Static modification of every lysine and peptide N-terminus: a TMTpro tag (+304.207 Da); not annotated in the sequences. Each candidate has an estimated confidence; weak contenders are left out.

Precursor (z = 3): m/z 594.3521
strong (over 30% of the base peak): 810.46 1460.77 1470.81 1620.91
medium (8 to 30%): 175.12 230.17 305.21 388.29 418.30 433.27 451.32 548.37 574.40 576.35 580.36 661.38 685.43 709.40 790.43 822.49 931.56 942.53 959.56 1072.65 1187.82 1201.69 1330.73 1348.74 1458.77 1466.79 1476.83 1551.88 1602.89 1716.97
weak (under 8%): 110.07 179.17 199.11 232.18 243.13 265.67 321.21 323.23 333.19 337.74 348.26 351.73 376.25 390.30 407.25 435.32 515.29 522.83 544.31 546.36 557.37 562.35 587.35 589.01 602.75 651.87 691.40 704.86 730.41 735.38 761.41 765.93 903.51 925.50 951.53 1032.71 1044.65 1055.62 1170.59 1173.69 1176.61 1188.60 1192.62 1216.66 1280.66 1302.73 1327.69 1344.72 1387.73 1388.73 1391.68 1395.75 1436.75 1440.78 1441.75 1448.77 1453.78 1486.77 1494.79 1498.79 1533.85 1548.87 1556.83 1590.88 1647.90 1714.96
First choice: IRQQEIEEK (prob. 99%)
PTMs: only the fixed ones | Chemical formula: C65[13C]14H135N17[15N]4O24 | Monoisotopic mass: 1780.0340 Da | Intensity explained: 32% | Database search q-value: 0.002 | From protein: Arginine and glutamate-rich protein 1 (Arglu1, Q3UL36) | Observed mass: 1780.034 Da | Stretches of unproven order: none
Ions assigned: y1 (451.32), y2 (580.36), y3 (709.40), y4 (822.49), y5 (951.53), b1 (418.30), b2 (574.40), b3²⁺ (351.73), b5 (959.56), b6 (1072.65), b7 (1201.69), b8 (1330.73), y2-H2O (562.35), y3-H2O (691.40), b2-NH3 (557.37), b3-NH3 (685.43), b4-NH3²⁺ (407.25), b5-NH3 (942.53), b6-NH3 (1055.62), a1 (390.30), a5 (931.56), a6 (1044.65), a7 (1173.69), a8 (1302.73), whole tag (305.21)

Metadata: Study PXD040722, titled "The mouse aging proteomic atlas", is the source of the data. The sample material stems from Mus musculus. Sample conditions: strain: C57BL/6J; genotype: wild type; mixed in run: ages 6, 15, 24 and 30 months. Digestion enzyme: trypsin. Mass spectrometer: Orbitrap Fusion Lumos.